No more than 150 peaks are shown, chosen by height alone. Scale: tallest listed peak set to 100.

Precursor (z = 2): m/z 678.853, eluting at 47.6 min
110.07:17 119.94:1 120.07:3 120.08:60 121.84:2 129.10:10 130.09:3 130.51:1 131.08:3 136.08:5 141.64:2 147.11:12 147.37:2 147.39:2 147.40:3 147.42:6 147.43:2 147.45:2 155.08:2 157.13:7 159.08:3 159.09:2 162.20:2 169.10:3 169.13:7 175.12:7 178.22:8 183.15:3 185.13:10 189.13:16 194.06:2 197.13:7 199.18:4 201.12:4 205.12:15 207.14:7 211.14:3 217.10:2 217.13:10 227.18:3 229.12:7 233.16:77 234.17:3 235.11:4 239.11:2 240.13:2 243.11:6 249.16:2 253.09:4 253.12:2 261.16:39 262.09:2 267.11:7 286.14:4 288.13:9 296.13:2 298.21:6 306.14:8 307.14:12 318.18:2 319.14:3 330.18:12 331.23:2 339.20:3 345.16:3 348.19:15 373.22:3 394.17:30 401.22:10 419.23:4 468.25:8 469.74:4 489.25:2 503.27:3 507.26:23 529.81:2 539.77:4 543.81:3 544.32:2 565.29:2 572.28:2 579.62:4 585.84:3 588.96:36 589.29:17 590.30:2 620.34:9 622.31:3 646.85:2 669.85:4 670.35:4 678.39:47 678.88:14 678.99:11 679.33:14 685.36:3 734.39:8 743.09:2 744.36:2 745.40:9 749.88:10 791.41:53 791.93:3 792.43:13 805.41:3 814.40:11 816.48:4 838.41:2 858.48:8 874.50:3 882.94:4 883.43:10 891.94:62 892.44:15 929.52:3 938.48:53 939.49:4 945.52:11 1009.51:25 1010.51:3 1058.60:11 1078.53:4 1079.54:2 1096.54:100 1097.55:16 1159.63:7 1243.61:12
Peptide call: IFSAFGNILSC(+57.02)K 50%; or LFSAFGNILSC(+57.02)K 50%
Leucine and isoleucine cannot be told apart here.
Neutral mass: 1355.691 Da
Assignments (best match):
120.08 → immonium F
129.10 → y1-H2O
130.09 → y1-NH3
131.08 → int. SA-CO
147.11 → y1
159.08 → int. SA
199.18 → int. IL-CO
201.12 → int. LS
217.10 → int. FS-H2O
227.18 → int. IL
233.16 → a2
234.17 → a2 isotope
235.11 → int. FS
261.16 → b2
288.13 → int. FSA-H2O
306.14 → int. FSA
307.14 → y2
319.14 → int. FGN
330.18 → b3-H2O
348.19 → b3
394.17 → y3
401.22 → b4-H2O
419.23 → b4
469.74 → y8 2+
489.25 → y4-H2O
507.26 → y4
539.77 → y10-H2O 2+
620.34 → y5
622.31 → y11 2+
669.85 → parent-H2O 2+
670.35 → parent-H2O 2+ isotope
734.39 → y6
791.41 → y7
938.48 → y8
939.49 → y8 isotope
945.52 → b9-H2O
1009.51 → y9
1010.51 → y9 isotope
1078.53 → y10-H2O
1079.54 → y10-H2O isotope
1096.54 → y10
1097.55 → y10 isotope
1243.61 → y11

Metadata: The sample: run type: standard; material: synthetic tryptic peptide pool. Instrument: Orbitrap Fusion ETD; fragmentation: HCD. The peptides are synthetic standards.